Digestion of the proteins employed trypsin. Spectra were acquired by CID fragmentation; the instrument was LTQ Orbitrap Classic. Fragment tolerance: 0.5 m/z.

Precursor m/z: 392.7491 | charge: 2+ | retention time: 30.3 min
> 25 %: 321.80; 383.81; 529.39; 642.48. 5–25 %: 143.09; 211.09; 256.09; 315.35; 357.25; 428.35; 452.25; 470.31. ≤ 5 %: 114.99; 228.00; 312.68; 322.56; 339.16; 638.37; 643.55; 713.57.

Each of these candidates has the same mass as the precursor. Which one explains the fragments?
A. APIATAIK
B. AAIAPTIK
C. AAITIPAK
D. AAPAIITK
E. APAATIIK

Answer: C

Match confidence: confident, 99%
Assignments: a2+ 114.99, b2+ 143.09, b3+ 256.09, y6-H2O++ 312.68, y3+ 315.35, y6++ 321.80, b4-H2O+ 339.16, b4+ 357.25, parent-H2O++ 383.81, y4+ 428.35, b5-H2O+ 452.25, b5+ 470.31, y5+ 529.39, b7+ 638.37, y6+ 642.48, y6+ 13C 643.55